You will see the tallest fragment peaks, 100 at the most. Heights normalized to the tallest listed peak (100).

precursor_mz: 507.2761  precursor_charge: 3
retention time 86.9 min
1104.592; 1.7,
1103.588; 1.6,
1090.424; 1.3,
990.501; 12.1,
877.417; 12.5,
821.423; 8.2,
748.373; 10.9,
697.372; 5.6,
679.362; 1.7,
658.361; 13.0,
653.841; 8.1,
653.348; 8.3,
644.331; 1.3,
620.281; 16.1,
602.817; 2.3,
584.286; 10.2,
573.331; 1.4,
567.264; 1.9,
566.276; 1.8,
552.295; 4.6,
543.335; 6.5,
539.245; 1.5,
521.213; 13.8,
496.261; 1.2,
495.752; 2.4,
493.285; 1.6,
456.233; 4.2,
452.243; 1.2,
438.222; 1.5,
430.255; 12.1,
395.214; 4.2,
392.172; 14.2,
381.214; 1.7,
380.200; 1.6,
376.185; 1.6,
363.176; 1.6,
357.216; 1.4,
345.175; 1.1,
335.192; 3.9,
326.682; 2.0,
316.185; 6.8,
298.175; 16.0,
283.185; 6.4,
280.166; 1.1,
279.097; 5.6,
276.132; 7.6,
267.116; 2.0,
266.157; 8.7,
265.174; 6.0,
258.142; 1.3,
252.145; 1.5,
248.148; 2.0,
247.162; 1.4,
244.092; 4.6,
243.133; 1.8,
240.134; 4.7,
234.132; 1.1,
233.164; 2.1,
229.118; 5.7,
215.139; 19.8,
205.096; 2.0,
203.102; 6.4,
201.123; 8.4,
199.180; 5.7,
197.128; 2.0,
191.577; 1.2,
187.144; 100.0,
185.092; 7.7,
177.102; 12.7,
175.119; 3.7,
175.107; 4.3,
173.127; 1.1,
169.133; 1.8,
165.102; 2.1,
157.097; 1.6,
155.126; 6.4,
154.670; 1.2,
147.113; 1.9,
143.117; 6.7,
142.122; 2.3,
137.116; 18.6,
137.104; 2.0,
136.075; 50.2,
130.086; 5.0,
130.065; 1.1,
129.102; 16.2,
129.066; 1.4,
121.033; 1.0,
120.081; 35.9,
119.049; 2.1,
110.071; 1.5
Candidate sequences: {"TLTTLLEKVEGC[Carbamidomethyl]R": 0.99}
Chemical formula: C64H114N18O22S | Calculated monoisotopic mass: 1518.8076 Da | Matched intensity: 40% | From protein: Exocyst complex component 8 (EXOC8, Q8IYI6)
Labelled peaks:
| m/z | ion |
|---|---|
| 175.119 | y1 |
| 392.172 | y3 |
| 521.213 | y4 |
| 620.281 | y5 |
| 748.373 | y6 |
| 877.417 | y7 |
| 990.501 | y8 |
| 495.752 | y8++ |
| 1103.588 | y9 |
| 552.295 | y9++ |
| 602.817 | y10++ |
| 653.348 | y11++ |
| 215.139 | b2 |
| 316.185 | b3 |
| 644.331 | y11-H2O++ |
| 197.128 | b2-H2O |
| 298.175 | b3-H2O |
| 187.144 | a2 |
| 357.216 | int(EKV) |
| 1104.592 | y9 isotope |

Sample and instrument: Organism: Homo sapiens. Experimental condition: material: cultured cells; fraction: HILIC fraction 12. Protein digestion was performed with trypsin. The spectra were recorded with HCD fragmentation.